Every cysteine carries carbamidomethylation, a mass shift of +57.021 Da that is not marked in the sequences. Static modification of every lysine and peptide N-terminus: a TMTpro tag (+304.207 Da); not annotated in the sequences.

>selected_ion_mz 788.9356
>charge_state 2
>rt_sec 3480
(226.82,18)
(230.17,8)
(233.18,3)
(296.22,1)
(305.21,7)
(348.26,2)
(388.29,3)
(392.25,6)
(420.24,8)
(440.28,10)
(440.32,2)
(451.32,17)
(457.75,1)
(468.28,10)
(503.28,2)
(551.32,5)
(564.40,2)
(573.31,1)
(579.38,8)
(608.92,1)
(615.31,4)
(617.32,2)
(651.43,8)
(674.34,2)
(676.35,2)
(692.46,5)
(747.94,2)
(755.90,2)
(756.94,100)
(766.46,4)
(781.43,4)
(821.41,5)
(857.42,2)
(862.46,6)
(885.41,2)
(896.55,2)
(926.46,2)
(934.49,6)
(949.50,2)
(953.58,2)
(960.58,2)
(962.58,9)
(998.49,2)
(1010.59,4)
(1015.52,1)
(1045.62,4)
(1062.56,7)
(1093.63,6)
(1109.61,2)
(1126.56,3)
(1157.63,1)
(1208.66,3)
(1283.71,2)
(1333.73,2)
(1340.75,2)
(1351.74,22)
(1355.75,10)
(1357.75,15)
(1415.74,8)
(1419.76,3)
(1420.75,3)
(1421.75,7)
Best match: DM[+15.9949]GGGFLQK
Probability correct: 90%
Calculated monoisotopic mass: 1575.8576 Da
Precursor error: -0.6 ppm
Share of listed intensity explained: 49%
Cleavages seen: 7 of 8
Observed mass: 1575.857 Da
Order taken from the database: G5-F6
Explained peaks:
  305.21 intact tag
  392.25 a(1)
  420.24 b(1)
  451.32 y(1)
  503.28 b(2)-CH4SO
  579.38 y(2)
  617.32 b(4)-CH4SO
  674.34 b(5)-CH4SO
  692.46 y(3)
  756.94 prec-CH4SO(2+)
  821.41 b(6)-CH4SO
  885.41 b(6)
  896.55 y(5)
  934.49 b(7)-CH4SO
  953.58 y(6)
  998.49 b(7)
  1010.59 y(7)
  1062.56 b(8)-CH4SO
  1093.63 y(8)-CH4SO
  1126.56 b(8)
  1157.63 y(8)
Likely co-fragmented peptide: YM[+15.9949]PVDSIK, 2+, precursor 788.95. Ions: y(2) 564.40, b(2) 615.31, y(3) 651.43, y(4) 766.46, b(5) 926.46, y(6) 962.58

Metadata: Peptides were generated by digestion with trypsin. Spectra from Orbitrap Fusion Lumos.